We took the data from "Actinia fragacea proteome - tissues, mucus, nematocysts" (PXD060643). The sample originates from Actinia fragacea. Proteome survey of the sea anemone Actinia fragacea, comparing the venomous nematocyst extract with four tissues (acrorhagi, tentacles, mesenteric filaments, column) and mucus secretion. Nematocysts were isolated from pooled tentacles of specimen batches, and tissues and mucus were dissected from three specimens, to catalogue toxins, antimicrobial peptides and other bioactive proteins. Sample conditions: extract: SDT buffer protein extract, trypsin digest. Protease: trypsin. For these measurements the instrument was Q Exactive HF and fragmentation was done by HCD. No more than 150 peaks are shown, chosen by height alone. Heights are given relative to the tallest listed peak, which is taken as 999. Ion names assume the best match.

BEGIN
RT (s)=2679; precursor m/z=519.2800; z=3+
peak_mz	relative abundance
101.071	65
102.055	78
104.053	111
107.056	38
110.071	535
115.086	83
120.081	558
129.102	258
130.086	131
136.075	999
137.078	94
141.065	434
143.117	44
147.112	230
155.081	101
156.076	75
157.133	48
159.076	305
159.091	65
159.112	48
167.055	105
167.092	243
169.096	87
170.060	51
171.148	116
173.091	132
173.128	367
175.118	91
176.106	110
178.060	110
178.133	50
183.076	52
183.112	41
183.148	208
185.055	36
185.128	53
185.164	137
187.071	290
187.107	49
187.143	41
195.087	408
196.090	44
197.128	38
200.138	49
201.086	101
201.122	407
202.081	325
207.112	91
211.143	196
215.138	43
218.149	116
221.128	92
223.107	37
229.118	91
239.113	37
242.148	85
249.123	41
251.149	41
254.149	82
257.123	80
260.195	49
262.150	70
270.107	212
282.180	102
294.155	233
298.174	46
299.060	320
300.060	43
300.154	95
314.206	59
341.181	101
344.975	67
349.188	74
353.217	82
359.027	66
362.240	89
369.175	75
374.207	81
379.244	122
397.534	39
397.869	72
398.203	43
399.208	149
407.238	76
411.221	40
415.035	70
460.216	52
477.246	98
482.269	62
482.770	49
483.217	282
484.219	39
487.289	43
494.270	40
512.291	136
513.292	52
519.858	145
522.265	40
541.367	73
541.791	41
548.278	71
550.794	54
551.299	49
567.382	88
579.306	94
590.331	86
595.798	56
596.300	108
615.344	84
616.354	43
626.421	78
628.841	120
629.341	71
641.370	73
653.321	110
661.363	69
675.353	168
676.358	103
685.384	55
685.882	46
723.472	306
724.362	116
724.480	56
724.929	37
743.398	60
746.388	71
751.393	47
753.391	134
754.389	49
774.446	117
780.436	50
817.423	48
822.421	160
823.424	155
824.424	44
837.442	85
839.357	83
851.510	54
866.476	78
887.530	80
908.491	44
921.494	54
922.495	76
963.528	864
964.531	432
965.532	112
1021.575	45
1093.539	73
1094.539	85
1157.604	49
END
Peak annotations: y1 +K 147.112, y2 +A 218.149, y3 +M 349.188, y4 +Q 477.246, y5 +I 590.331, y6 +Y 753.391, y7 +L 866.476, y8 +P 963.528, y8++ 482.269, y9++ +H 550.794, y10 +G 1157.604, y10++ 579.306, y11++ +V 628.841, y12++ +L 685.384, b2 +AD 187.071, b3 +L 300.154, y1-H2O 129.102, y1-NH3 130.086, y2-H2O 200.138, y2-NH3 201.122, y4-NH3 460.216, a2 159.076, int(VGH) 294.155, int(PLY) 374.207, int(LVGH) 407.238, int(PLYI) 487.289, int(PLYIQ) 615.344, int(PLYIQM) 746.388, immonium Q 101.071, immonium M 104.053, immonium H 110.071, immonium Y 136.075, immonium Y M+1 137.078, y8++ M+1 482.770, y9++ M+1 551.299, y11++ M+1 629.341, y12++ M+1 685.882, y6 M+1 754.389, y8 M+1 964.531, y8 M+2 965.532
Peptide: ADLVGHPLYIQMAK
Confidence: 99%
Competing matches: nothing close
PTMs: none
Calculated mass: 1554.8228 Da
Error: -3.0 ppm
Share of listed intensity explained: 38%
Cleavages seen: 12 of 13
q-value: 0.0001
Protein: Guanylate cyclase (LOC116296150, A0A6P8HXB2)
Specificity: one end was not made by the enzyme